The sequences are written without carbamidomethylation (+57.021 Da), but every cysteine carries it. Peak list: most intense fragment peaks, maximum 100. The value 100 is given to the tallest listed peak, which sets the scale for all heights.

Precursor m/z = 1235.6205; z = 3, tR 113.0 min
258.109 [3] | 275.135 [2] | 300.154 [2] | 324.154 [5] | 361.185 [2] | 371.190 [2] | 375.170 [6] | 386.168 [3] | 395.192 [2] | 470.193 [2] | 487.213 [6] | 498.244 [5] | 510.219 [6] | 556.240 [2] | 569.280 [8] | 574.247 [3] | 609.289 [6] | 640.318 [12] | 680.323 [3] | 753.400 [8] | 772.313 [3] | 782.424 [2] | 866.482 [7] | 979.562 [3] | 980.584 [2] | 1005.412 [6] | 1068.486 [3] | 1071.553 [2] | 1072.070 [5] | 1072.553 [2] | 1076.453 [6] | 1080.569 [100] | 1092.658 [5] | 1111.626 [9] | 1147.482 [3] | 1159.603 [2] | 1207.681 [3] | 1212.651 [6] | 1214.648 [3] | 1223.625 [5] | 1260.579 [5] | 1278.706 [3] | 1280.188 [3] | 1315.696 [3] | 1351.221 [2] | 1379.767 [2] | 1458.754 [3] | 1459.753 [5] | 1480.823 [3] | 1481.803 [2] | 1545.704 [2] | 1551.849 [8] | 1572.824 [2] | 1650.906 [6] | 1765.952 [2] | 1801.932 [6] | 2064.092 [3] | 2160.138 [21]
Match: DAAQTSSESGAAAIEGVPPEADVATTADLLLLAAHEGR (90%)
Modifications: none | Formula: C156H254N44O60 | Monoisotopic mass: 3703.8177 Da | Error: +5.9 ppm | Matched intensity: 78% | Backbone bonds with an ion: 24 of 37 | Protein: Uncharacterized protein (MXAN_5175, Q1D1Z5) | Location: 151-188 | Protein's organism: Myxococcus xanthus | Precursor neutral mass: 3703.840 Da | Order not shown by the fragments: D1-A3, S7-A11, E15-V17, P18-A21, E36-R38
Assigned peaks: {"258.109": "b_3", "300.154": "IEG internal", "324.154": "PPE internal", "361.185": "y_3", "386.168": "b_4", "395.192": "PPEA internal", "470.193": "b_5-NH3", "487.213": "b_5", "498.244": "y_4", "510.219": "PPEAD internal", "556.240": "b_6-H2O", "569.280": "y_5", "574.247": "b_6", "609.289": "PPEADV internal", "640.318": "y_6", "753.400": "y_7", "772.313": "b_8-H2O", "866.482": "y_8", "979.562": "y_9", "1005.412": "b_11", "1071.553": "y_21-H2O++", "1072.070": "y_21-NH3++", "1076.453": "b_12", "1080.569": "y_21++", "1092.658": "y_10", "1147.482": "b_13", "1207.681": "y_11", "1260.579": "b_14", "1278.706": "y_12", "1379.767": "y_13", "1480.823": "y_14", "1545.704": "b_17", "1551.849": "y_15", "1650.906": "y_16", "1765.952": "y_17", "2160.138": "y_21"}

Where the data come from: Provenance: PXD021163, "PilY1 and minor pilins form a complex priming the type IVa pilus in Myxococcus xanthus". Sample origin: Myxococcus xanthus DK 1622. Sample conditions: strain: DK1622 derivative. Proteolytic enzyme: trypsin. These spectra were measured on Q Exactive.